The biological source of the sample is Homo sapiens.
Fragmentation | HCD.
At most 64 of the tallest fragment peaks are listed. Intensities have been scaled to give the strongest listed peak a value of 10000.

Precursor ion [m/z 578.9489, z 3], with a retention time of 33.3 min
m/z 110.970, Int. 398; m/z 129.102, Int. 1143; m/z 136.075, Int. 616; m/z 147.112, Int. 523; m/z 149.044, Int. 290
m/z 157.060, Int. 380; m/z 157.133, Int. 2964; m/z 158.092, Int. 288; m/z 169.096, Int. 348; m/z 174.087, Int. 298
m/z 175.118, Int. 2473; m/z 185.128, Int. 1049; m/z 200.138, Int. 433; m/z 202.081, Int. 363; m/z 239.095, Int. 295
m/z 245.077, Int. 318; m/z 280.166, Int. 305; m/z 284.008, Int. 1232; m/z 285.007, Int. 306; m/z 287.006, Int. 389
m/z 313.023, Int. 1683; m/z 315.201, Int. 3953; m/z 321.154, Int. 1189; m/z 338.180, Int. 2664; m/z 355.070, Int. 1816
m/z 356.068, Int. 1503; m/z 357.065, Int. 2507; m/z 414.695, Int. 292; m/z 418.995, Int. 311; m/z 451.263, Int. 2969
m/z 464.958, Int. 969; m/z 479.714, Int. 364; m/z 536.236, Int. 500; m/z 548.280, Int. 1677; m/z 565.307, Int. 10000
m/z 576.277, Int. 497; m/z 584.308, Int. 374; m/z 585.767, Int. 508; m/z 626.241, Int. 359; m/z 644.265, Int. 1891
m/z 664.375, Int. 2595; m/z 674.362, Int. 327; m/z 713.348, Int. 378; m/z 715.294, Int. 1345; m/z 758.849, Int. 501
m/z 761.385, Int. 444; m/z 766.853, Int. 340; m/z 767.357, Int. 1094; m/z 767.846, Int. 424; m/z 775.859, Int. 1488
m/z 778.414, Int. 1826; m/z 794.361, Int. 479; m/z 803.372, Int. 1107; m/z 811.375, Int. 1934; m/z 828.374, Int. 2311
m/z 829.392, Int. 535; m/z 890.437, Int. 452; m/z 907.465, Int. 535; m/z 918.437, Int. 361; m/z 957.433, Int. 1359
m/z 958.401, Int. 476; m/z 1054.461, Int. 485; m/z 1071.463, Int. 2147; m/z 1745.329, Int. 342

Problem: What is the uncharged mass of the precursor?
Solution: With 1.00728 as the proton mass, (m/z − 1.00728) × 3 = 1733.825 Da.

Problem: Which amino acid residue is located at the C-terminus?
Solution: R (arginine).

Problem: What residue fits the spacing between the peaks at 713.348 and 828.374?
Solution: With a residue mass of 115.027, aspartate (D) matches the gap of 115.026.

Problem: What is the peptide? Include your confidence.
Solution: LAQRDEDENVNIYR
Assignment confidence: 0.99
Competing matches: -

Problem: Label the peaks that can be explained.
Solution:
- imm(Y), 136.075
- a2, 157.133
- y1-NH3, 158.092
- y1, 175.118
- b2, 185.128
- int. DE, 245.077
- y2-NH3, 321.154
- y2, 338.180
- b7^2, 414.695
- y3, 451.263
- b9^2, 536.236
- y4-NH3, 548.280
- y4, 565.307
- y9^2, 576.277
- b5, 584.308
- b10^2, 585.767
- y5, 664.375
- b6, 713.348
- y6-NH3, 761.385
- y12-H2O^2, 766.853
- y12-NH3^2, 767.357
- y12^2, 775.859
- y6, 778.414
- y13^2, 811.375
- b7, 828.374
- y7-NH3, 890.437
- y7, 907.465
- b8, 957.433
- b9, 1071.463